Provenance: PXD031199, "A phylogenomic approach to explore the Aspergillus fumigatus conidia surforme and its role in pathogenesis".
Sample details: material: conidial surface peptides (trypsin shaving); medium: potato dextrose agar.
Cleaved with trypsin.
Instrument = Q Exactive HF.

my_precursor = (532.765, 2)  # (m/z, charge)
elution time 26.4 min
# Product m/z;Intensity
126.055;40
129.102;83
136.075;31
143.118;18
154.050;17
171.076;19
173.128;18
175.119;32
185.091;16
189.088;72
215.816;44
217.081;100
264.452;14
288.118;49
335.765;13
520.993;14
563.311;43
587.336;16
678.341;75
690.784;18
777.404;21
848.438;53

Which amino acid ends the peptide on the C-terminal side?
Residue: arginine (R).

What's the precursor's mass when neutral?
A neutral mass of 1063.515 Da follows from (m/z − 1.00728) × 2.

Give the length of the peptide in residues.
Its length is 10 residues.

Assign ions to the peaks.
  217.081 b2
  678.341 y6
  189.088 a2
  848.438 y8
  288.118 b3
  563.311 y5
  175.119 y1
  777.404 y7

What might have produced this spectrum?
SEAVDSTLSR
Confidence: 0.99
Other possibilities: nothing close

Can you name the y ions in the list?
y1, y5, y6, y7 and y8.

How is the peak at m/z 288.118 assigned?
m/z 288.118 = b3; the first 3 residues (SEA), charge 1+.

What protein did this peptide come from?
Uncharacterized protein (NFIA_059970, A1DPC0, Neosartorya fischeri), residues 399 to 408.

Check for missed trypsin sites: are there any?
Count: 0.